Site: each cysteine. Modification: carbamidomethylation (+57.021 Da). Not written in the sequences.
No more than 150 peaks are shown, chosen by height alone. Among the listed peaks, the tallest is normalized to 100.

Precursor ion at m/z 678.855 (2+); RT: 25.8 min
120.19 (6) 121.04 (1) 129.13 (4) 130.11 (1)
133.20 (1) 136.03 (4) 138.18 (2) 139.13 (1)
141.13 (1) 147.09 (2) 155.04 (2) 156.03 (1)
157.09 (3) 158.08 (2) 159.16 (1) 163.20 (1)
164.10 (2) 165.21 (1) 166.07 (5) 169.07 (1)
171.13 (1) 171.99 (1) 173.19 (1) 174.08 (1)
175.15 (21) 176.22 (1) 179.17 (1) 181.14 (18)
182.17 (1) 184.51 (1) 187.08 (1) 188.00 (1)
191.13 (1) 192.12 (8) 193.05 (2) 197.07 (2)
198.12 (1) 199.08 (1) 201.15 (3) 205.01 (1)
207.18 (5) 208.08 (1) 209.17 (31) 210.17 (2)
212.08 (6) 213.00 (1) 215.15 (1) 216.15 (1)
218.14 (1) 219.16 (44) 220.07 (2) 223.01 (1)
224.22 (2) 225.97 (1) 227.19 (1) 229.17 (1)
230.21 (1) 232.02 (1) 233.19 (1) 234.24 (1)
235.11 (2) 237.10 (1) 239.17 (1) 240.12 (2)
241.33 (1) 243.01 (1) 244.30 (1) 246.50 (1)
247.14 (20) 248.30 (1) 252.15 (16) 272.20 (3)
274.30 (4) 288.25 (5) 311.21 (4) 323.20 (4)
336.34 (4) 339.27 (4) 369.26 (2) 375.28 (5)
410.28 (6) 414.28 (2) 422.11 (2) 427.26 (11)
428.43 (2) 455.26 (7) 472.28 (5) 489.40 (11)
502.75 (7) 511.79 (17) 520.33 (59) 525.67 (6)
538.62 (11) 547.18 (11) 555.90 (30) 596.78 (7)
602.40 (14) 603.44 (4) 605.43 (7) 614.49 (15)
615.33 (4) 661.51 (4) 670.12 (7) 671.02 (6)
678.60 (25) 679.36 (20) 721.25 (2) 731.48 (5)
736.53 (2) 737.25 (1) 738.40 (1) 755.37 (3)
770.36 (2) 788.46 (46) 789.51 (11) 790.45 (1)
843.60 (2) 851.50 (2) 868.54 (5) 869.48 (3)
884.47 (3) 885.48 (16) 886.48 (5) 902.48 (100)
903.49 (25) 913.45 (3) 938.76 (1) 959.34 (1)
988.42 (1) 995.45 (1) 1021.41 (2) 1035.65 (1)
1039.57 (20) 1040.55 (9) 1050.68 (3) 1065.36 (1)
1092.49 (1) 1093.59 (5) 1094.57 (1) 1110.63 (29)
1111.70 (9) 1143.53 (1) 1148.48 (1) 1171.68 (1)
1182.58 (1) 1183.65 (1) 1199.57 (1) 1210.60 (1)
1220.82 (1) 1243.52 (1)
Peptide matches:
* FVAHNGEINTVR [near certain, 99%]
PTMs: none
Formula: C59H93N19O18
Monoisotopic mass: 1355.6946 Da
Explained intensity: 59%
Backbone bonds with an ion: 11 of 11
Species: Mycolicibacterium smegmatis
Measured neutral mass: 1355.695 Da
Marked peaks: y1 +R 175.15, y2 +V 274.30, y3 +T 375.28, y4 +N 489.40, y5 +I 602.40, y6 +E 731.48, y7 +G 788.46, y8 +N 902.48, y9 +H 1039.57, y9²⁺ 520.33, y10 +A 1110.63, y10²⁺ 555.90, y11²⁺ +V 605.43, b2 +FV 247.14, b4 +AH 455.26, b7 +NGE 755.37, b8 +I 868.54, y1-H2O 157.09, y4-NH3 472.28, y7-H2O 770.36, y8-H2O 884.47, y8-NH3 885.48, y10-NH3 1093.59, b8-NH3 851.50, a2 219.16, a4 427.26, y5 iso1 603.44, y7 iso1 789.51, b8 iso1 869.48, y8-NH3 iso1 886.48, y8 iso1 903.49, y9 iso1 1040.55, y10-NH3 iso1 1094.57, y10 iso1 1111.70

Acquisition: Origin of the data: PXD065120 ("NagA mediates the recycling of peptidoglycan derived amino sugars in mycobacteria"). The sample was obtained from Mycolicibacterium smegmatis. Experimental condition: material: whole cells; medium: Middlebrook 7H9; time: mid-exponential phase (OD600 0.8); genotype: wild type. Protease for the digest: trypsin. The experiment used Orbitrap Fusion as its mass spectrometer. Fragment tolerance: 0.5 m/z.